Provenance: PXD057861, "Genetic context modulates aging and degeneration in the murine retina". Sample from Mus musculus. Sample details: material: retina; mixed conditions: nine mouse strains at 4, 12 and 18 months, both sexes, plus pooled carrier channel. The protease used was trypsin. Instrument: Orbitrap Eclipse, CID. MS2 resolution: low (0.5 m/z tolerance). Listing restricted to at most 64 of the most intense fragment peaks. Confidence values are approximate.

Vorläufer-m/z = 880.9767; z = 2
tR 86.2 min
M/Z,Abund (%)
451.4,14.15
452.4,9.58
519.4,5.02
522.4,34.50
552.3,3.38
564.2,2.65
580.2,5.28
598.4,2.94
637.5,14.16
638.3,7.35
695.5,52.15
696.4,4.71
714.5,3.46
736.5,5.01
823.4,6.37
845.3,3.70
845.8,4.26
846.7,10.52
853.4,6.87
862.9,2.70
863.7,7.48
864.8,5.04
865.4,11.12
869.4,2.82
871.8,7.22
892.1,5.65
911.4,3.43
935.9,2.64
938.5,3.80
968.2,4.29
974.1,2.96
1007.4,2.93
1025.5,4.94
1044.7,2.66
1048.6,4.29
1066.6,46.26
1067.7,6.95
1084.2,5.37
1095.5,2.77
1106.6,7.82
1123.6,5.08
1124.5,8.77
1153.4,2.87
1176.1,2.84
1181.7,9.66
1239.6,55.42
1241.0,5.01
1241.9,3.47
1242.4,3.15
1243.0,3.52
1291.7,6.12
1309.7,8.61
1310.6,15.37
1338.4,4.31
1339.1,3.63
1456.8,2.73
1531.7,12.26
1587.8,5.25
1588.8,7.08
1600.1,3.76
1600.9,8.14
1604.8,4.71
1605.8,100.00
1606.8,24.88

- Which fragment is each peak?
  {"y1": 451.4, "y2": 522.4, "y3": 637.5, "y4": 736.5, "y5": 823.4, "y7": 1066.6, "y8": 1181.7, "y9": 1309.7, "b1": 452.4, "b3": 695.5, "b5": 938.5, "b6": 1025.5, "b7": 1124.5, "b8": 1239.6, "b9": 1310.6, "y7-H2O": 1048.6, "y9-H2O": 1291.7, "b7-H2O": 1106.6, "a2": 552.3, "a4": 853.4, "y3 isotope": 638.3, "b3 isotope": 696.4, "y7 isotope": 1067.7}

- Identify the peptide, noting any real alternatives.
  [TMTpro]-FQDWGSVDAK[TMTpro]
P(correct): 0.99

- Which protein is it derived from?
  Gamma-crystallin C (Crygc, Q61597), residues 154 to 163.

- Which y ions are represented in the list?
  y1, y2, y3, y4, y5, y7, y8 and y9.